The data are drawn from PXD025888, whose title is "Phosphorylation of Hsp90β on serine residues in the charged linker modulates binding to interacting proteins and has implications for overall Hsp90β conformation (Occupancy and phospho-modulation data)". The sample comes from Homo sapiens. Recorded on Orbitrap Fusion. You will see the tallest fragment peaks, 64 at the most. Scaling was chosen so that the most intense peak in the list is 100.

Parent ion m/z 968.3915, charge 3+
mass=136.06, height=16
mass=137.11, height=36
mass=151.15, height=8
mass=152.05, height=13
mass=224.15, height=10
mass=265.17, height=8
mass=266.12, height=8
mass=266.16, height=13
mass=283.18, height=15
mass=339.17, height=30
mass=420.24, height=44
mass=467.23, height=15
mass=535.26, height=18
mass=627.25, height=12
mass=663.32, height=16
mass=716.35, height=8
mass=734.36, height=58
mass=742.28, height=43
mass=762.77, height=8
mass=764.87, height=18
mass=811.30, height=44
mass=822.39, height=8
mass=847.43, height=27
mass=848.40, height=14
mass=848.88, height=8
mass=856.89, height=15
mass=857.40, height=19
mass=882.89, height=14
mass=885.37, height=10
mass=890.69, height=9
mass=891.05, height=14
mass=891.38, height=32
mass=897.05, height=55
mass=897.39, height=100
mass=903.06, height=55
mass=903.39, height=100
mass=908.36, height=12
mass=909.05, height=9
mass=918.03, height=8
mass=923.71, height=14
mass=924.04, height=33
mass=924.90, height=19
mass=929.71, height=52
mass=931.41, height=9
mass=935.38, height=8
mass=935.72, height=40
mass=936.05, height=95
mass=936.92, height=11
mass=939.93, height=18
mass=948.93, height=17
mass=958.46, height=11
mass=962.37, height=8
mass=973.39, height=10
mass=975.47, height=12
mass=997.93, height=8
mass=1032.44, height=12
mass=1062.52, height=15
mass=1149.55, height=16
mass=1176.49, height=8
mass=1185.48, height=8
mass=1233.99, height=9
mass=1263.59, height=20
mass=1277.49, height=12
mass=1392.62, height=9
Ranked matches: {"K[Label:13C(6)15N(2)]SDGAC[Carbamidomethyl]DS[Phospho]PSS[Phospho]DK[Label:13C(6)15N(2)]ENSSQIAQDHQK[Label:13C(6)15N(2)]": 0.80, "K[Label:13C(6)15N(2)]SDGAC[Carbamidomethyl]DS[Phospho]PS[Phospho]SDK[Label:13C(6)15N(2)]ENSSQIAQDHQK[Label:13C(6)15N(2)]": 0.15}
Localization is not certain.
Protein's organism: Homo sapiens; Observed mass: 2902.153 Da
Peak assignments (top candidate):
mass=136.06, height=16 n/a
mass=137.11, height=36 y1-H2O
mass=151.15, height=8 n/a
mass=152.05, height=13 n/a
mass=224.15, height=10 b2
mass=265.17, height=8 y2-H2O
mass=266.12, height=8 internal HQ
mass=266.16, height=13 y2-NH3
mass=283.18, height=15 y2
mass=339.17, height=30 b3
mass=420.24, height=44 y3
mass=467.23, height=15 b5
mass=535.26, height=18 y4
mass=627.25, height=12 b6
mass=663.32, height=16 y5
mass=716.35, height=8 y6-H2O
mass=734.36, height=58 y6
mass=742.28, height=43 b7
mass=762.77, height=8 n/a
mass=764.87, height=18 y13^2
mass=811.30, height=44 b8-H3PO4
mass=822.39, height=8 y14^2
mass=847.43, height=27 y7
mass=848.40, height=14 n/a
mass=848.88, height=8 n/a
mass=856.89, height=15 y15-H3PO4^2
mass=857.40, height=19 y15-H3PO4^2 isotope
mass=882.89, height=14 n/a
mass=885.37, height=10 n/a
mass=890.69, height=9 n/a
mass=891.05, height=14 n/a
mass=891.38, height=32 n/a
mass=897.05, height=55 n/a
mass=897.39, height=100 y15-NH3^2
mass=903.06, height=55 n/a
mass=903.39, height=100 n/a
mass=908.36, height=12 b9-H3PO4
mass=909.05, height=9 n/a
mass=918.03, height=8 n/a
mass=923.71, height=14 n/a
mass=924.04, height=33 n/a
mass=924.90, height=19 n/a
mass=929.71, height=52 n/a
mass=931.41, height=9 n/a
mass=935.38, height=8 n/a
mass=935.72, height=40 precursor-H3PO4^3
mass=936.05, height=95 precursor-H3PO4^3 isotope
mass=936.92, height=11 n/a
mass=939.93, height=18 n/a
mass=948.93, height=17 y17-H3PO4^2
mass=958.46, height=11 y8-NH3
mass=962.37, height=8 precursor-H2O^3
mass=973.39, height=10 n/a
mass=975.47, height=12 n/a
mass=997.93, height=8 y17^2
mass=1032.44, height=12 y18-H3PO4^2
mass=1062.52, height=15 y9
mass=1149.55, height=16 y10
mass=1176.49, height=8 n/a
mass=1185.48, height=8 n/a
mass=1233.99, height=9 y22-H3PO4^2
mass=1263.59, height=20 y11
mass=1277.49, height=12 n/a
mass=1392.62, height=9 y12